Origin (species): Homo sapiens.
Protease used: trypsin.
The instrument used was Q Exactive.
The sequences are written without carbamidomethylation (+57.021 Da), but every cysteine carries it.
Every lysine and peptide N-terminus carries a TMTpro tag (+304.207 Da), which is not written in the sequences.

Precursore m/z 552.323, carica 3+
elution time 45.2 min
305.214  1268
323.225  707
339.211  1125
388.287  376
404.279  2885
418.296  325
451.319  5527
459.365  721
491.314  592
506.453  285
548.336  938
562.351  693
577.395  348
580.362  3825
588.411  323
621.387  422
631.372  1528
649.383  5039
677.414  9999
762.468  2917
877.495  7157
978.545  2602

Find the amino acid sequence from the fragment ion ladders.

A precursor at m/z 552.323 with charge 3+ means a neutral mass of 1653.947 Da.

y ladder (C-terminus first), start = water + proton (19.018):
y1 451.319: +432.301 = K(+304.21)
y2 580.362: +129.043 = E
y3 677.414: +97.052 = P
The gap from the last y ion to the whole peptide (MH+) is 977.54, which corresponds to unidentified residues

Starting from a proton (1.007), the b series reads from the N-terminus:
b1 404.279: +403.272 = V with the terminal +304.21
b2 491.314: +87.035 = S
b3 548.336: +57.022 = G
b4 649.383: +101.047 = T
b5 762.468: +113.085 = L/I
b6 877.495: +115.027 = D
b7 978.545: +101.050 = T
From the last b ion to the whole peptide (MH+ - H2O): 658.40 = unidentified residues

The peptide that matches is VSGTLDTPEK, with a calculated mass of 1653.943 Da. The ladders do not distinguish L from I.

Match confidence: confident
Ion assignments:
451.32 → y1
580.36 → y2
677.41 → y3
339.21 → y3^2+
404.28 → b1
491.31 → b2
548.34 → b3
649.38 → b4
762.47 → b5
877.50 → b6
978.55 → b7
562.35 → y2-H2O
631.37 → b4-H2O
621.39 → a4
305.21 → intact tag